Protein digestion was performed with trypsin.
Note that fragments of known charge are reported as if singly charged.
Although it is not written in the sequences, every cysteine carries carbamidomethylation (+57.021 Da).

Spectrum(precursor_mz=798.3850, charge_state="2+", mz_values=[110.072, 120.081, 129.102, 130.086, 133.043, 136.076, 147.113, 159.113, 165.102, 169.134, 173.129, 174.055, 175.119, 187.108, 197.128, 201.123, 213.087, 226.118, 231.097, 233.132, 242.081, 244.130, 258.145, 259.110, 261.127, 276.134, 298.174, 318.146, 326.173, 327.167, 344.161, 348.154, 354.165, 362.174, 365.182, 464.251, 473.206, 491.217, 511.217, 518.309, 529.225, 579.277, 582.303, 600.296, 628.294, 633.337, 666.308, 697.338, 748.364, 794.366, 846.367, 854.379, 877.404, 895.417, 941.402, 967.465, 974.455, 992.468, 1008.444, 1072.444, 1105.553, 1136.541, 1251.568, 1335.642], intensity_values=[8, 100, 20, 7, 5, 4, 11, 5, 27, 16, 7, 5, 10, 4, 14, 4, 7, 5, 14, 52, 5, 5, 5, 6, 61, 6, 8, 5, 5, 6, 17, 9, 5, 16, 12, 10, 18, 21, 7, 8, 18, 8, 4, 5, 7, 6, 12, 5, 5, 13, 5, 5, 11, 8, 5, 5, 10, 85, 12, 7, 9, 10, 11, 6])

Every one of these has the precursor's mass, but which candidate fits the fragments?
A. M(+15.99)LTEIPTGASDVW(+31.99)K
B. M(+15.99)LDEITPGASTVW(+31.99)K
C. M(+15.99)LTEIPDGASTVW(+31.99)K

A, which is M(+15.99)LTEIPTGASDVW(+31.99)K.

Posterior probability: 90%
Explained peaks: 147.113 y1, 365.182 y2, 464.251 y3, 579.277 y4, 666.308 y5, 794.366 y7, 895.417 y8, 992.468 y9, 1105.553 y10, 1335.642 y12, 261.127 b2, 362.174 b3, 491.217 b4, 129.102 y1-H2O, 130.086 y1-NH3, 348.154 y2-NH3, 877.404 y8-H2O, 974.455 y9-H2O, 197.128 b2-CH4SO, 298.174 b3-CH4SO, 344.161 b3-H2O, 473.206 b4-H2O, 233.132 a2, 213.087 int TE-H2O, 231.097 int TE, 318.146 int VW(+31.99), 327.167 int PTGA, 529.225 int PTGASD